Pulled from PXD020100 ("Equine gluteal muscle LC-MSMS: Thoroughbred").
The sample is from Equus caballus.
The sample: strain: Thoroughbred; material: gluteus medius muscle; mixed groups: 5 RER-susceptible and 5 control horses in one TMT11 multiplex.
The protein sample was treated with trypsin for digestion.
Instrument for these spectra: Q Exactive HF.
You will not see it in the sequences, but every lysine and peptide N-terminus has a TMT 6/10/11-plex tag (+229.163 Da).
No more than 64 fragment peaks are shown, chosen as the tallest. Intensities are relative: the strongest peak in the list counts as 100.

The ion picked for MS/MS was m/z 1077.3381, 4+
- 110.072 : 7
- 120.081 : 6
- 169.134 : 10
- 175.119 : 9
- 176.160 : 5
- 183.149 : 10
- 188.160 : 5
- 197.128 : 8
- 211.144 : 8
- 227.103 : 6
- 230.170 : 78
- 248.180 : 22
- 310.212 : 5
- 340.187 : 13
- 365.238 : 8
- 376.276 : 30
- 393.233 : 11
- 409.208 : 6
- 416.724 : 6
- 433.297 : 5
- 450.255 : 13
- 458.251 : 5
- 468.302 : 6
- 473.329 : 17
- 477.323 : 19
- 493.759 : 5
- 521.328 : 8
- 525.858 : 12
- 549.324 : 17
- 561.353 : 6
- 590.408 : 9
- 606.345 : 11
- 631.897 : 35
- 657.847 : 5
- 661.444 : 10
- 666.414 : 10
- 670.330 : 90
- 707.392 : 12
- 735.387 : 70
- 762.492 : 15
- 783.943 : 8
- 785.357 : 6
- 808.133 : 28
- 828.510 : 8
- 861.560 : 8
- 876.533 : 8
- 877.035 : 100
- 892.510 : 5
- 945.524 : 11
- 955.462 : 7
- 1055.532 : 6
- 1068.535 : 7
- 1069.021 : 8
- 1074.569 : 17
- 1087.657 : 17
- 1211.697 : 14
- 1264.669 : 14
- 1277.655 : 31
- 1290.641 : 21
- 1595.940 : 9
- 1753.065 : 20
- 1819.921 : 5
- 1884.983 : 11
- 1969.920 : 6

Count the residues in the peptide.
It has 34 residues.

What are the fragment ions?
ion	m/z
y_1 +K	376.276
y_2 +T	477.323
y_3 +I	590.408
y_4 +A	661.444
y_5 +T	762.492
y_6 +V	861.560
y_8 +PE	1087.657
y_11²⁺ +PKN	828.510
y_12 +P	1753.065
y_12²⁺	877.035
y_18²⁺	1211.697
y_18³⁺	808.133
b_1 +Y	393.233
b_2 +G	450.255
b_3 +V	549.324
b_4 +G	606.345
b_5 +E	735.387
b_7 +PL	945.524
b_8 +E	1074.569
b_10 +SE	1290.641
b_16	1884.983
b_22²⁺	1277.655
a_1	365.238
a_3	521.328
a_5	707.392
PV-CO internal	169.134
PL-CO internal	183.149
PV internal	197.128
PL internal	211.144
EP internal	227.103
PVL internal	310.212
EPL internal	340.187
PFGR internal	458.251
PPKN internal	666.414
PFGRPD internal	670.330
PPKNPE internal	892.510
Imm-F	120.081
cleaved tag	230.170

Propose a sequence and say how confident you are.
YGVGEPLESEPVLAVDPFGRPDPPKNPEVTAITK 99%

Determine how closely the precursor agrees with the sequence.
Referenced to the computed m/z of 1077.3449, the error is -6.3 ppm.

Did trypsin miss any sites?
Missed after K25; count 1.